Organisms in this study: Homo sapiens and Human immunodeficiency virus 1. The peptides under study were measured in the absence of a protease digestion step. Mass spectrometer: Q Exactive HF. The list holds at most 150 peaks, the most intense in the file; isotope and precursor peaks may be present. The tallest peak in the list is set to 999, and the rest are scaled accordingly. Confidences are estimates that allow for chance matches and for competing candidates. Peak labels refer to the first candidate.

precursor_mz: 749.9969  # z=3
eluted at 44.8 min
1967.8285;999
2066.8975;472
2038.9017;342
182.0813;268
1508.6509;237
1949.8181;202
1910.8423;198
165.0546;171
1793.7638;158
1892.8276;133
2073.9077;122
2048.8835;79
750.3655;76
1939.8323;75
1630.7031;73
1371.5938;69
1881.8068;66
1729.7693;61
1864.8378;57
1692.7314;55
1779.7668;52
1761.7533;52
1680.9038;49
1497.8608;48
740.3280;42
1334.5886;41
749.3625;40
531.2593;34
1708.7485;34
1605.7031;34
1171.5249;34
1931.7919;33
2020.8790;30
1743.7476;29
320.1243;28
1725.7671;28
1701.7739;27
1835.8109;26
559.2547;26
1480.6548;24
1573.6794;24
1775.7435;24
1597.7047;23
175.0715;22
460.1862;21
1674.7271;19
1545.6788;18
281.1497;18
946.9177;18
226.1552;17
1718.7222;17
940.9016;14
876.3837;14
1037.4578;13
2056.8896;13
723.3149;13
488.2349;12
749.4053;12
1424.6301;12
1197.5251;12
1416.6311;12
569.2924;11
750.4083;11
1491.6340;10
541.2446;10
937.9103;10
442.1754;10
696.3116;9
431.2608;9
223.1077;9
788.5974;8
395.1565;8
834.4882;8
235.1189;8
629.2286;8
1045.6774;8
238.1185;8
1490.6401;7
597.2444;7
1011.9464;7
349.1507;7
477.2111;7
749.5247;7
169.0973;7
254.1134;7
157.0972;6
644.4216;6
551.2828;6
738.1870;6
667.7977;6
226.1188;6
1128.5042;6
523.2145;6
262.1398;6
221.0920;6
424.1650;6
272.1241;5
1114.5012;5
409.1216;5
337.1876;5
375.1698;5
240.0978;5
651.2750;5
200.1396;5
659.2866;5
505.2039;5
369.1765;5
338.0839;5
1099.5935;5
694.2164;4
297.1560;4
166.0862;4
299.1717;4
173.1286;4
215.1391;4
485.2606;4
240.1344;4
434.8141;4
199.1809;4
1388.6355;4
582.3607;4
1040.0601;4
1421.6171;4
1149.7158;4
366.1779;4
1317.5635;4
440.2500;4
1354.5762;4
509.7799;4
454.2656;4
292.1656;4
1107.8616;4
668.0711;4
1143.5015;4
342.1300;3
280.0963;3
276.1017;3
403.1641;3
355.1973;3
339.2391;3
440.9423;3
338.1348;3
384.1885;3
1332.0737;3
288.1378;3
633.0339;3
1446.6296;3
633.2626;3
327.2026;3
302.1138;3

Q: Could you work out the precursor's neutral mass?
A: By the relation M = (m/z − 1.00728) × 3, M is 2246.969 Da.

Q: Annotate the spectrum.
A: y1 at 182.08, y2 at 281.15, y7 at 740.33, y14 at 1597.70, y15 at 1725.77, y18 at 2073.91, y18^2 at 1037.46, b2 at 175.07, b3 at 338.13, b4 at 395.16, b5 at 523.21, b6 at 651.28, b10 at 1128.50, b12 at 1371.59, b13 at 1508.65, b14 at 1605.70, b15 at 1692.73, b16 at 1779.77, b18 at 1967.83, b19 at 2066.90, y15-17 at 1708.75, y16-18 at 1835.81, y18-17 at 2056.89, b3-18 at 320.12, b5-18 at 505.20, b6-18 at 633.26, b12-17 at 1354.58, b13-18 at 1490.64, b13-17 at 1491.63, b15-18 at 1674.73, b16-18 at 1761.75, b18-18 at 1949.82, b19-18 at 2048.88, a13 at 1480.65, a18 at 1939.83, a19 at 2038.90, internal GV at 157.10, internal YG at 221.09, internal HP at 235.12, internal PSS-18 at 254.11, internal PSS at 272.12, internal SMG at 276.10, internal MGV at 288.14, internal YGQ at 349.15, internal SMGV at 375.17, internal PSSM at 403.16, internal PSSMG at 460.19, internal YGQQ at 477.21, internal PSSMGV at 559.25

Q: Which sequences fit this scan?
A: SSYGQQSSFRQDHPSSMGVY
Probability: 0.99
Alternative assignments: none found

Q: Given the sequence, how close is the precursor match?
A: Calculated m/z 749.9956 implies an error of +1.7 ppm.

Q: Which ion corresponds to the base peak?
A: m/z: 1967.8285 | Ion: b18 | Description: the first 18 residues (SSYGQQSSFRQDHPSSMG), charge 1+

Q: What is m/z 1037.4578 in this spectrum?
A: That's y18^2 at m/z 1037.4578, in other words the last 18 residues (YGQQSSFRQDHPSSMGVY), charge 2+.

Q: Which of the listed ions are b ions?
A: b2, b3, b4, b5, b6, b10, b12, b13, b14, b15, b16, b18 and b19.